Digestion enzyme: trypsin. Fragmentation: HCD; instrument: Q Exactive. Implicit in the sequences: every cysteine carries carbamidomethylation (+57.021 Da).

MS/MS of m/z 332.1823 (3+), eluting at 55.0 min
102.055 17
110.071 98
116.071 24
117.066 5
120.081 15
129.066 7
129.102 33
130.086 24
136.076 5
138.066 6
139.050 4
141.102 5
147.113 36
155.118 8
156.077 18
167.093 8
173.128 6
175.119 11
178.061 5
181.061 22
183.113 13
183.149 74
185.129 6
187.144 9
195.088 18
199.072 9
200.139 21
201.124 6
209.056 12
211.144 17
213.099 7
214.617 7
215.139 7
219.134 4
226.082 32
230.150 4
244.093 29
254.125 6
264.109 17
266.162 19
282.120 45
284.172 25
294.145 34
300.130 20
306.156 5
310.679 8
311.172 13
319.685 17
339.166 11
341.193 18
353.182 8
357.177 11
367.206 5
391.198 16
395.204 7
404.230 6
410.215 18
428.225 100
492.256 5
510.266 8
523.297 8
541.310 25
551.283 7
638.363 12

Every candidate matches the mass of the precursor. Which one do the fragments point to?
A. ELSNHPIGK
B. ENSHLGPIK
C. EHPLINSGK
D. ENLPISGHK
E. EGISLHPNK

D
b and y ions matched in the spectrum: 1 for A, 2 for B, 1 for C, 10 for D and 1 for E.

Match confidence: firm, 99%
What each peak is:
- a1, 102.055
- immonium H, 110.071
- y1-H2O, 129.102
- y1-NH3, 130.086
- y1, 147.113
- int. GH-CO, 167.093
- int. IS-CO, 173.128
- int. IS-H2O, 183.113
- int. LP-CO, 183.149
- int. GH, 195.088
- int. IS, 201.124
- int. LP, 211.144
- y4(2+), 214.617
- b2-H2O, 226.082
- b2, 244.093
- int. SGH-H2O, 264.109
- y2-H2O, 266.162
- int. SGH, 282.120
- y2, 284.172
- y6-H2O(2+), 310.679
- y6-NH3(2+), 311.172
- y6(2+), 319.685
- b3-H2O, 339.166
- y3, 341.193
- b3, 357.177
- int. ISGH, 395.204
- y4-H2O, 410.215
- y4, 428.225
- int. PISGH, 492.256
- y5-H2O, 523.297
- y5, 541.310
- y6, 638.363